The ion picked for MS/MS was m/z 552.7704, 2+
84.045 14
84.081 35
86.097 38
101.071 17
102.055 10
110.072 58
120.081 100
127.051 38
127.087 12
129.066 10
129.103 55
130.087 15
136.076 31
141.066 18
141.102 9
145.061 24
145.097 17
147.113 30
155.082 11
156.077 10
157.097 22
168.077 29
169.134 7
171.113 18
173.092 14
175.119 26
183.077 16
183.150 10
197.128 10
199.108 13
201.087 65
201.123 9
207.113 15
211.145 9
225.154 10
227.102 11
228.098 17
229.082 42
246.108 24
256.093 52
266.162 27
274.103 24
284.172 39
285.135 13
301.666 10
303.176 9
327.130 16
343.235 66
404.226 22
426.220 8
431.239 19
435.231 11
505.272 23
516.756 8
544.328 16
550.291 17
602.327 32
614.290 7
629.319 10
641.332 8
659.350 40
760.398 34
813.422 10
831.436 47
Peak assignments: {"Imm-F": 120.081, "Imm-H": 110.072, "y1-H2O": 129.103, "b2-H2O": 256.093, "y7": 831.436, "y5": 659.350, "y2": 284.172, "Imm-L/I": 86.097, "Imm-K-NH3": 84.081, "y6": 760.398, "y1": 147.113, "y2-H2O": 266.162, "a1": 145.061, "b2": 274.103, "a2": 246.108, "y3": 431.239, "b3-H2O": 327.130, "y4": 544.328, "y1-NH3": 130.087, "y7-H2O": 813.422}
Shortlist:
1. [+57.0215]-DTATDLFHK | 55%
2. D[+57.0215]TATDLFHK | 15%

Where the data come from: The sample analysed here came from Streptomyces peucetius subsp. caesius. The industrial Streptomyces peucetius strain G001 was engineered with aclarubicin and rhodomycin pathway genes and a dnrS deletion to produce N,N-dimethylated anthracyclines. Label-free quantitative proteomics of the engineered strain MAG304, grown in E1 medium and harvested after 2, 3 or 4 days, was used to check whether the P450 DoxA is abundant enough. Proteins were proteolysed with trypsin. Data were collected with HCD fragmentation on Q Exactive HF.